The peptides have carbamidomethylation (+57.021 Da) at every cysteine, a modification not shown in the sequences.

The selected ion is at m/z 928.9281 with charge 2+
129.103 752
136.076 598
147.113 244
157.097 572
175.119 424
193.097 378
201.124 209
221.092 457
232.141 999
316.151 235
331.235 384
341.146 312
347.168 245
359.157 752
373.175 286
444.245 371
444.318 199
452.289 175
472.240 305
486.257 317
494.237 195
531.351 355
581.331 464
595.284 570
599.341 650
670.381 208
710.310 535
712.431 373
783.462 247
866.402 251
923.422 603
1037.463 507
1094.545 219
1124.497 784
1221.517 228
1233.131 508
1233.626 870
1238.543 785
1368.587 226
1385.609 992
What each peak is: y1+ +R 175.119; y2+ +G 232.141; y3+ +D 347.168; y4+ +F 494.237; y5+ +T 595.284; y6+ +D 710.310; y8+ +GV 866.402; y9+ +G 923.422; y10+ +N 1037.463; y11+ +S 1124.497; y12+ +N 1238.543; y13+ +F 1385.609; b2+ +GV 157.097; b4+ +SD 359.157; b5+ +I 472.240; y12-NH3+ 1221.517; y13-NH3+ 1368.587; b4-H2O+ 341.146; a2+ 129.103; a5+ 444.245; int(SDI) 316.151; int(GVDT) 373.175
Likeliest peptide: GVSDIFNSNGGVDTFDGR
Confidence: 99%
Runners-up: none
Modified residues: none
Chemical formula: C78H117N23O30
Monoisotopic mass: 1855.8337 Da
Error: +4.3 ppm
Backbone bonds with an ion: 14 of 17
From protein: Alkaline phosphatase (Esi_0016_0048, D7FLI4)
Location: 391-408
Specificity: one end was not made by the enzyme
Order not shown by the fragments: G1-V2, S3-D4, G11-V12

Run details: Sample species: Ectocarpus siliculosus. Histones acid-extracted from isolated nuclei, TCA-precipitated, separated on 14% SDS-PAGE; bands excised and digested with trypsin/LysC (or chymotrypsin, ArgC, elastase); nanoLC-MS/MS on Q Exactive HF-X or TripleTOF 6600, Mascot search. Sample details: strain: Ec32; material: histones from isolated nuclei; extract: acid-extracted histones, SDS-PAGE gel band, protease digest. The protease here was trypsin. Fragmentation was carried out by HCD, with Q Exactive HF-X as the instrument.